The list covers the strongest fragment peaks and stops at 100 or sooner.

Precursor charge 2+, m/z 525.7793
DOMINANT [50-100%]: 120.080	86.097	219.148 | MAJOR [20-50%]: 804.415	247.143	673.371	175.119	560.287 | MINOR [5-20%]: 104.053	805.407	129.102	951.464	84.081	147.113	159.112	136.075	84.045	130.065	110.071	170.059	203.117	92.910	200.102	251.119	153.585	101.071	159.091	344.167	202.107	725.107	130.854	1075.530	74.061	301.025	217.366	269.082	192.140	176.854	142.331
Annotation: 175.119 -> y(1) +R; 560.287 -> y(4) +AQW; 673.371 -> y(5) +L; 804.415 -> y(6) +M; 951.464 -> y(7) +F; 247.143 -> b(2) +VF; 344.167 -> y(2)-NH3; 219.148 -> a(2); 200.102 -> internal AQ; 84.045 -> immonium Q-NH3; 86.097 -> immonium L/I; 101.071 -> immonium Q; 104.053 -> immonium M; 120.080 -> immonium F; 159.091 -> immonium W
Proposed sequence: VFMLAQWR
Posterior probability: 99%
Modifications: none
Calculated monoisotopic mass: 1049.5481 Da
Precursor error: -3.8 ppm
Matched intensity: 71%
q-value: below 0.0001
Source protein: Putative Tn7-like transposition protein C (NITMOv2_0118, A0A0K2G6J0)
Species: Nitrospira moscoviensis
Neutral mass: 1049.544 Da
Order not fixed by the main ion series: A5-W7

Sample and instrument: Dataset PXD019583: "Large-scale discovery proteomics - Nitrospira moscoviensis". Organism of origin: Nitrospira moscoviensis. Sample conditions: run type: fraction series; strain: M-1; genome: NZ_CP011801.1; material: cells; medium: NOB mineral salts medium with nitrite; setting: membrane bioreactor, steady state; extract: soluble protein fraction, high pH reversed-phase fractionated; fraction: high pH fraction 8. The digesting enzyme was trypsin. MS instrument: Q Exactive.